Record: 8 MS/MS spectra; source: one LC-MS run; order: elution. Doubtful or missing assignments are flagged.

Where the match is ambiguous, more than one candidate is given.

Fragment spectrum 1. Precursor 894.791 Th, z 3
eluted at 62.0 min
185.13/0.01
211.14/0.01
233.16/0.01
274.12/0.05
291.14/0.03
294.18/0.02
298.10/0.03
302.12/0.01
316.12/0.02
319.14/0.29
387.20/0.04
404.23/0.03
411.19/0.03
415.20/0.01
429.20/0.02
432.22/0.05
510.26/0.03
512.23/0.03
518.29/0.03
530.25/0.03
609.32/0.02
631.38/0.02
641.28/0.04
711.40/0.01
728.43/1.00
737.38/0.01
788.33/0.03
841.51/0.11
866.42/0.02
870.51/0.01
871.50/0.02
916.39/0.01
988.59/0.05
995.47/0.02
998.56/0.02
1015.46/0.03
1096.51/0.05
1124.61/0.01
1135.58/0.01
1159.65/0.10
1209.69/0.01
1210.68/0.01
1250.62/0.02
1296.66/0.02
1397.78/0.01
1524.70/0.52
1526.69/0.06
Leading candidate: AITENTSTSGHWTSPIQGDLVTPLR picked at isotope +1 - tentative, 55%
Assignments: b2 = 185.13; b5-NH3 = 512.23; y8 = 870.51; y9 = 998.56; y24-H2O++ = 1296.66

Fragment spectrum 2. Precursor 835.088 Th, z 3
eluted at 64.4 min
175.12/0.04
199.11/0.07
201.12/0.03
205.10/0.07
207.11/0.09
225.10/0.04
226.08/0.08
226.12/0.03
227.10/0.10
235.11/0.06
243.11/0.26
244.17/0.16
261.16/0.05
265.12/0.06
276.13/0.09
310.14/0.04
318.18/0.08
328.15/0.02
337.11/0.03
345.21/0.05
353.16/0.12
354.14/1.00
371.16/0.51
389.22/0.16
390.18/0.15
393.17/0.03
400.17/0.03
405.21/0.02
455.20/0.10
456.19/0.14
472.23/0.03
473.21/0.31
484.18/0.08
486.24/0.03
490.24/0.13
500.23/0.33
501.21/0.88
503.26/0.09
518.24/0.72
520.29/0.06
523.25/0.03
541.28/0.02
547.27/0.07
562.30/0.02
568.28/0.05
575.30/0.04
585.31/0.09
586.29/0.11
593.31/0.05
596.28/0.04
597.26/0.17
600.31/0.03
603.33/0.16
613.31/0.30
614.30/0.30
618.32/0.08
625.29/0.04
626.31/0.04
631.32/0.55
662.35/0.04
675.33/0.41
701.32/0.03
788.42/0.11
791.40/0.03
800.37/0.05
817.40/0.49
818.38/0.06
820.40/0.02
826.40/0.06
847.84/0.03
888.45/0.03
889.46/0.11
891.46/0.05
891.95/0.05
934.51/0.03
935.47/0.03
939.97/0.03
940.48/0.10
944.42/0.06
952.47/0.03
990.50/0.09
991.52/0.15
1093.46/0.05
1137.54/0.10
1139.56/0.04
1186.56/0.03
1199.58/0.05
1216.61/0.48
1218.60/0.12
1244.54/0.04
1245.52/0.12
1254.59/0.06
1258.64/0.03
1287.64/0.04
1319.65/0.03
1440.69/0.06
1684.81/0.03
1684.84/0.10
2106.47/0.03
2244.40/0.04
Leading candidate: AYYGLGPPPPTATPETTLGASDTPK picked at isotope +1 - firm, 99%
Modified residues: none; Molecular formula: C113H172N26O38; Calculated mass: 2501.2326 Da; Intensity explained: 16%; Taxon: Sordaria macrospora
Assignments: a2 = 207.11; b2 = 235.11; y2 = 244.17; y3 = 345.21; b4 = 455.20; y5 = 547.27; b5 = 568.28; y6-H2O = 600.31; y6 = 618.32; b6 = 625.29; y7 = 675.33; y8 = 788.42; y9 = 889.46; y10 = 990.50; y12-NH3 = 1199.58; y12 = 1216.61

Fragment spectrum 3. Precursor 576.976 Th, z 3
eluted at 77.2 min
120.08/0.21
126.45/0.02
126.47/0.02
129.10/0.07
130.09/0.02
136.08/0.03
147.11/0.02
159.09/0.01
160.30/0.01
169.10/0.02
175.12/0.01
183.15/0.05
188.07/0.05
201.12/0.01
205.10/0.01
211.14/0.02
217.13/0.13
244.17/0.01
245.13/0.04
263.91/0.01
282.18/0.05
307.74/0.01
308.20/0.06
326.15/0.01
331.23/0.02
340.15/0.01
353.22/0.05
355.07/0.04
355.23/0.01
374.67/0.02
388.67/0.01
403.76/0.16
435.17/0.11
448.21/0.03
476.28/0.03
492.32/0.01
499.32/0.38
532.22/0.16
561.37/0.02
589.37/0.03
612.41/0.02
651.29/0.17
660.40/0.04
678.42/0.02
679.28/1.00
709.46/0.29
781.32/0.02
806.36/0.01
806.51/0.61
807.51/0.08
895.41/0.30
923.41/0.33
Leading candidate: M(+31.99)RDPFPFPPIPALAK - good, 85%
Modified residues: dioxidation on M1; Molecular formula: C82H125N19O20S; Calculated mass: 1727.9069 Da; Intensity explained: 86%; Taxon: Sordaria macrospora
Assignments: y1-H2O = 129.10; y1-NH3 = 130.09; y1 = 147.11; internal PA = 169.10; internal PI-CO = 183.15; y2-NH3 = 201.12; internal PI = 211.14; internal PF-CO = 217.13; internal PF = 245.13; internal IPA = 282.18; internal PPI = 308.20; y3 = 331.23; b5++ = 340.15; internal PALA = 353.22; y7++ = 355.23; b6++ = 388.67; y8++ = 403.76; b3 = 435.17; internal PPIPA = 476.28; internal PIPAL = 492.32; y5 = 499.32; b4 = 532.22; internal PPIPAL = 589.37; y6 = 612.41; a5 = 651.29; b5 = 679.28; y7 = 709.46; y8 = 806.51; a7 = 895.41; b7 = 923.41

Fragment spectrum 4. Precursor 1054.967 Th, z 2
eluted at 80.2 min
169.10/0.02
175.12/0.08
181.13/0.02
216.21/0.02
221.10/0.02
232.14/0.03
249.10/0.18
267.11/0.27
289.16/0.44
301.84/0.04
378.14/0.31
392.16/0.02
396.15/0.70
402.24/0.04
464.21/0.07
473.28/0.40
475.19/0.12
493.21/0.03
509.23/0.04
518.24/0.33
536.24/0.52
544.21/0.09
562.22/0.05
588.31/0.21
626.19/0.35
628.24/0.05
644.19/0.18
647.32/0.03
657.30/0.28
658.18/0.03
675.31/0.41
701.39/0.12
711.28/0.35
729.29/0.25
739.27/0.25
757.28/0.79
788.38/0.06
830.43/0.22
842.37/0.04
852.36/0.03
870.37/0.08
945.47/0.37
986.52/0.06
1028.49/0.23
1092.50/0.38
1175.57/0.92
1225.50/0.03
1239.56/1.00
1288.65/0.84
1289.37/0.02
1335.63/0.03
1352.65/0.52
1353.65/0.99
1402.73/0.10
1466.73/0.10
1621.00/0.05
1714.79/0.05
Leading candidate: EHEPC(+47.98)IIFM(+15.99)DEIDAIGGR - good, 90%
Modified residues: trioxidation on C5 and oxidation on M9; Molecular formula: C88H137N23O33S2; Calculated mass: 2107.9191 Da; Intensity explained: 69%; Taxon: Sordaria macrospora
Assignments: y1 = 175.12; y2 = 232.14; b2-H2O = 249.10; b2 = 267.11; y3 = 289.16; b3-H2O = 378.14; b3 = 396.15; y4 = 402.24; y5 = 473.28; b4-H2O = 475.19; b4 = 493.21; y6 = 588.31; b5-H2O = 626.19; b5 = 644.19; y7 = 701.39; a6 = 729.29; b6-H2O = 739.27; b6 = 757.28; y8 = 830.43; a7 = 842.37; b7-H2O = 852.36; b7 = 870.37; y9 = 945.47; y10 = 1092.50; y11-CH4SO = 1175.57; y11 = 1239.56; y12-CH4SO = 1288.65; y12-NH3 = 1335.63; y12 = 1352.65

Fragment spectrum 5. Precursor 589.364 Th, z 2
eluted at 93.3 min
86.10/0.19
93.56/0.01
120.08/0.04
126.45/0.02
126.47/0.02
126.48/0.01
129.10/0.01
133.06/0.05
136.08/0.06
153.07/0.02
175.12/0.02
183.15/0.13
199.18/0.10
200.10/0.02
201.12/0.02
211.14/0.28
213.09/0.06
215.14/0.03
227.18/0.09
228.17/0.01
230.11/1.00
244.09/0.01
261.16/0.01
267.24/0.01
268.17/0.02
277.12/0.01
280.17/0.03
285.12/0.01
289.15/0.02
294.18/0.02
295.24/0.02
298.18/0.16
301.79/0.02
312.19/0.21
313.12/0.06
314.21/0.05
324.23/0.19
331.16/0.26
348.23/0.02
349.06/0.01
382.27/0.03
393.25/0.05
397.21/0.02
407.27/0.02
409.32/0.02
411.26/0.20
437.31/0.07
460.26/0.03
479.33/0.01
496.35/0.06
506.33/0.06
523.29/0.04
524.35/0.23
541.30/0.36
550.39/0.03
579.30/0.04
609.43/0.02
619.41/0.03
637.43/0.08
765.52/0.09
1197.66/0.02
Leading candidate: IISPLLPITPN - firm, 99%
Modified residues: none; Molecular formula: C56H96N12O15; Calculated mass: 1176.7118 Da; Intensity explained: 84%; Taxon: Sordaria macrospora
Assignments: immonium L/I = 86.10; y1 = 133.06; internal PL-CO = 183.15; a2 = 199.18; internal IS = 201.12; internal PL = 211.14; y2-NH3 = 213.09; internal IT = 215.14; b2 = 227.18; y2 = 230.11; internal ISP-H2O = 280.17; internal PIT-H2O = 294.18; internal ISP = 298.18; internal PIT = 312.19; b3 = 314.21; internal PLL = 324.23; y3 = 331.16; b4-H2O = 393.25; b4 = 411.26; internal LLPI = 437.31; a5 = 496.35; b5-H2O = 506.33; y5-H2O = 523.29; b5 = 524.35; y5 = 541.30; b6-H2O = 619.41; b6 = 637.43

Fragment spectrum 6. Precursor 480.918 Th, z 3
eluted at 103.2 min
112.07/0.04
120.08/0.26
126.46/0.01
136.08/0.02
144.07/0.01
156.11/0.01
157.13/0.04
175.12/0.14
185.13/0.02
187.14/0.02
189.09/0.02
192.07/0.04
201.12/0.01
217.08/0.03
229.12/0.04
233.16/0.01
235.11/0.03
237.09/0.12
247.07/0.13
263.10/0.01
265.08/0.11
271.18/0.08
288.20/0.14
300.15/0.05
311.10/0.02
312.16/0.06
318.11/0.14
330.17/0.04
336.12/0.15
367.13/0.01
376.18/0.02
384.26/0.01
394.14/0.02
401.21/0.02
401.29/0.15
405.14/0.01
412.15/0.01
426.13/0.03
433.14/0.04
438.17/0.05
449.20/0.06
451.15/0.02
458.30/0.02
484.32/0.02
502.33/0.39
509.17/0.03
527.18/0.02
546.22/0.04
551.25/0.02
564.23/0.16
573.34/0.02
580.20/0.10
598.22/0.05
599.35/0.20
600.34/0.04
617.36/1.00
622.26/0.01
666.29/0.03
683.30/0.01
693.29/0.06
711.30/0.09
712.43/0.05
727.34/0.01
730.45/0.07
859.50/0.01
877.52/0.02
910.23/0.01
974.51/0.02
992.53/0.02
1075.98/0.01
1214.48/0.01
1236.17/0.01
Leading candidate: M(+31.99)TALDFIDTLIR - good, 90%
Modified residues: dioxidation on M1; Molecular formula: C63H105N15O21S; Calculated mass: 1439.7330 Da; Intensity explained: 83%; Taxon: Sordaria macrospora
Assignments: immonium F = 120.08; internal AL-CO = 157.13; y1 = 175.12; internal AL = 185.13; internal DT-CO = 189.09; internal LD-CO = 201.12; internal DT = 217.08; internal LD = 229.12; internal DF-CO = 235.11; a2 = 237.09; b2-H2O = 247.07; internal DF = 263.10; b2 = 265.08; y2-NH3 = 271.18; y2 = 288.20; internal IDT-H2O = 312.16; b3-H2O = 318.11; internal IDT = 330.17; b3 = 336.12; internal LDF = 376.18; y3-NH3 = 384.26; y3 = 401.29; b4 = 449.20; y4-H2O = 484.32; y4 = 502.33; b5-H2O = 546.22; b5 = 564.23; y5-H2O = 599.35; y5-NH3 = 600.34; y5 = 617.36; a6 = 683.30; b6-H2O = 693.29; b6 = 711.30; y6-H2O = 712.43; y6 = 730.45; y7-H2O = 859.50; y7 = 877.52; y8 = 992.53

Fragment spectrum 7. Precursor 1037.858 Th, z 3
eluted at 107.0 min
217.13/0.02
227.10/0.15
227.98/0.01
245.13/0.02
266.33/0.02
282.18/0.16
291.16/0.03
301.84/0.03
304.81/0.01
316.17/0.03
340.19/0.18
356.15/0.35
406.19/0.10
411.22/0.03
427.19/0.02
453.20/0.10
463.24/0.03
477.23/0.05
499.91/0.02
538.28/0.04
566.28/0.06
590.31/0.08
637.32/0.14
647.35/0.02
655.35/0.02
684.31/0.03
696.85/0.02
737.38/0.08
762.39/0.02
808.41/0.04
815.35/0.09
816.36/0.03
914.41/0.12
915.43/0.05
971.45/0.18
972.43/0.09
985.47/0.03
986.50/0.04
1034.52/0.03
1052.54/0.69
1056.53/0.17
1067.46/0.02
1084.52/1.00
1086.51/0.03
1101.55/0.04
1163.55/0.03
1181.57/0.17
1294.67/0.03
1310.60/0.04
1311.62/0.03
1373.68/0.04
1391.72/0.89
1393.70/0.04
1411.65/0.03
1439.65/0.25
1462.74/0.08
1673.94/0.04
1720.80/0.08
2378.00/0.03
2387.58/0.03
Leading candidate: VNGEFHMVGIPEEPLAPLEPFAFLAN(+0.98)GSK - firm, 99%
Modified residues: deamidation on N26; Molecular formula: C144H215N33O42S; Calculated mass: 3110.5423 Da; Intensity explained: 85%; Taxon: Sordaria macrospora
Assignments: internal PE = 227.10; internal PLA = 282.18; y3 = 291.16; internal PFA = 316.17; internal IPE = 340.19; internal PEE = 356.15; y4 = 406.19; internal EPLA = 411.22; internal PEEP = 453.20; y5 = 477.23; internal PEEPL = 566.28; y6 = 590.31; internal PFAFLA = 647.35; b6 = 684.31; y7 = 737.38; y8 = 808.41; b7 = 815.35; b8 = 914.41; b9 = 971.45; y10-H2O = 1034.52; y10 = 1052.54; a10 = 1056.53; b10 = 1084.52; b11-H2O = 1163.55; b11 = 1181.57; y12 = 1294.67; b12 = 1310.60; y13 = 1391.72; a13 = 1411.65; b13 = 1439.65; y14 = 1462.74; b16 = 1720.80

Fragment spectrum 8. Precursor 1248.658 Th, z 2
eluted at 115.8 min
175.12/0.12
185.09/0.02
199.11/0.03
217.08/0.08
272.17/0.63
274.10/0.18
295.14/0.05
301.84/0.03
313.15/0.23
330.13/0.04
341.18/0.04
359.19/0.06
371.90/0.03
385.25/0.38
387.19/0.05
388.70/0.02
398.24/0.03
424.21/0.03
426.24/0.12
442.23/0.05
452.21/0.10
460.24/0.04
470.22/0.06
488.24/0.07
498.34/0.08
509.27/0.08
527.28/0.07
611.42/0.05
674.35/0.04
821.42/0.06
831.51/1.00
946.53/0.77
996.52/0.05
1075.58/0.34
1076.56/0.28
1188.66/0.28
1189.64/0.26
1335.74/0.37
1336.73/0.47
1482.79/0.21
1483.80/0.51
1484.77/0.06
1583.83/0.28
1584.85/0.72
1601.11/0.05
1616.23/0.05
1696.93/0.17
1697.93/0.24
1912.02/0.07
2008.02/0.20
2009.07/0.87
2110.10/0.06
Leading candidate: TDGLTPSQLTFFLEN(+0.98)GYLIIPR - firm, 99%
Modified residues: deamidation on N15; Molecular formula: C116H178N26O35; Calculated mass: 2495.2948 Da; Intensity explained: 70%; Taxon: Sordaria macrospora
Assignments: y1 = 175.12; internal PS = 185.09; internal TP = 199.11; b2 = 217.08; y2 = 272.17; b3 = 274.10; internal PSQ-H2O = 295.14; internal PSQ = 313.15; a4 = 359.19; y3 = 385.25; b4 = 387.19; internal PSQL = 426.24; a5 = 460.24; b5-H2O = 470.22; b5 = 488.24; y4 = 498.34; internal LTFF = 509.27; internal PSQLT = 527.28; y5 = 611.42; internal PSQLTF = 674.35; y7 = 831.51; y8 = 946.53; y17-NH3++ = 996.52; y9 = 1075.58; y10 = 1188.66; y11 = 1335.74; y12 = 1482.79; y13 = 1583.83; y14 = 1696.93; y14 isotope = 1697.93; y16 = 1912.02; y17 = 2009.07; y18 = 2110.10

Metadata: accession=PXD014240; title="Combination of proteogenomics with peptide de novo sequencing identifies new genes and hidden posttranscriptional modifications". Sample: Sordaria macrospora. Sample details: strain: R19027 (wild type); genotype: wild type; genome: PRJNA391581; material: mycelium; time: 7 days; medium: BMM liquid medium; method: trypsin digestion, pH 8. Proteolytic enzyme: trypsin.